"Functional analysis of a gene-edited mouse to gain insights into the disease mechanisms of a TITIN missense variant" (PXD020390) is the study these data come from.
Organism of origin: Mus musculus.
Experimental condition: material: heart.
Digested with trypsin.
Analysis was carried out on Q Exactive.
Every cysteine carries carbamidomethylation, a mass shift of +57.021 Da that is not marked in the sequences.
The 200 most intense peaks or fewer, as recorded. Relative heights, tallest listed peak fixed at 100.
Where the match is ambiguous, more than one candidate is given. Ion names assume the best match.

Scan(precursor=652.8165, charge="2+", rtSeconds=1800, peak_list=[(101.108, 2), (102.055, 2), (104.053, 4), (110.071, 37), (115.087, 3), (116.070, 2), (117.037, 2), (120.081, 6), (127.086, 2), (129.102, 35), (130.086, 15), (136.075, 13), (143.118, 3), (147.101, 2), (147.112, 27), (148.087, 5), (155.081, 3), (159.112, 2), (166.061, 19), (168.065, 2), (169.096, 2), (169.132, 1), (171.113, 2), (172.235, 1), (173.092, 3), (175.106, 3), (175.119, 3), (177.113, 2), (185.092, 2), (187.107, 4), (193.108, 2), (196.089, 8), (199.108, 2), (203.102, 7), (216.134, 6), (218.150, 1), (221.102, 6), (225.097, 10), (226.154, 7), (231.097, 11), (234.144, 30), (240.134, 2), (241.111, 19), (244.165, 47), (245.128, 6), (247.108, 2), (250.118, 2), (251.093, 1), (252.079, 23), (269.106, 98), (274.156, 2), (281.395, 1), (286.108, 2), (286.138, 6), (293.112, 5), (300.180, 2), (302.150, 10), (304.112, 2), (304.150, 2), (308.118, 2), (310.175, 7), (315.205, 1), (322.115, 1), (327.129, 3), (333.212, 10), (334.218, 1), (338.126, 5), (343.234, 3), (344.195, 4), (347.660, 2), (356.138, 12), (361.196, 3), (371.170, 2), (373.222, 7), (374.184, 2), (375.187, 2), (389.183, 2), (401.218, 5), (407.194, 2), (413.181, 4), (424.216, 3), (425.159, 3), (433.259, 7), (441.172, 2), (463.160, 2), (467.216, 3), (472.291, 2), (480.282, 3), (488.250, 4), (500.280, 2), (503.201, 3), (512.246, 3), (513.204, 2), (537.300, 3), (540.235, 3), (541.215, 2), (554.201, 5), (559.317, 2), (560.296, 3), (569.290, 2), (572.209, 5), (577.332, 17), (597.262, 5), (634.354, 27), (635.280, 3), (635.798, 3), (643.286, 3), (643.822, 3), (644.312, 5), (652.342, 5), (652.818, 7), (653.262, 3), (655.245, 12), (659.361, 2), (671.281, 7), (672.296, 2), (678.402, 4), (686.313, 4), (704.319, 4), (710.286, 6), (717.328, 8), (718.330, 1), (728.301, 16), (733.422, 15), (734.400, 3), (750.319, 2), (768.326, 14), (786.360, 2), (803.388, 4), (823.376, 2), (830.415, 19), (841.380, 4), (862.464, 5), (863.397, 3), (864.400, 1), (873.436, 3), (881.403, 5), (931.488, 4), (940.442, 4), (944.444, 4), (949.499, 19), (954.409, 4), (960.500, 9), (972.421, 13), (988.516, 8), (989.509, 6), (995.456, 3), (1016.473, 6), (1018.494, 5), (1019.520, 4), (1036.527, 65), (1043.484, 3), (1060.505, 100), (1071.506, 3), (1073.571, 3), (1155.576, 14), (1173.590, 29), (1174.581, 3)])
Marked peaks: 101.108 is imm K, 102.055 is imm E, 104.053 is imm M, 110.071 is imm H, 120.081 is imm F, 127.086 is int(GP-28), 129.102 is y1-18, 130.086 is y1-17, 147.112 is y1, 155.081 is int(GP), 159.112 is int(VS-28), 169.096 is int(VS-18), 187.107 is int(VS), 216.134 is y2-18, 225.097 is int(HS), 234.144 is y2, 241.111 is a2, 245.128 is int(PF), 251.093 is b2-18, 269.106 is b2, 286.138 is int(EVG), 302.150 is int(GPF), 304.112 is int(SSE), 315.205 is y3-18, 333.212 is y3, 334.218 is y3 13C, 338.126 is b3-18, 344.195 is int(PFV), 356.138 is b3, 401.218 is int(VGPF), 413.181 is b8^2, 425.159 is b4-18, 441.172 is int(HSSE), 480.282 is y4, 554.201 is b5-18, 559.317 is y5-18, 572.209 is b5, 577.332 is y5, 634.354 is y6, 643.286 is a6, 652.818 is p^2, 671.281 is b6, 710.286 is b7-18, 728.301 is b7, 733.422 is y7, 862.464 is y8, 931.488 is y9-18, 949.499 is y9, 954.409 is b9-18, 972.421 is b9, 1036.527 is y10, 1155.576 is y11-18, 1173.590 is y11
First choice: MHSSEVGPFVSK (99%)
Formula: C57H89N15O18S
Monoisotopic mass: 1303.6231 Da
Precursor error: -3.5 ppm
Explained intensity: 53%
Bonds covered: 11 of 11
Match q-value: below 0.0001
Protein match: Methylglutaconyl-CoA hydratase, mitochondrial (Auh, Q9JLZ3)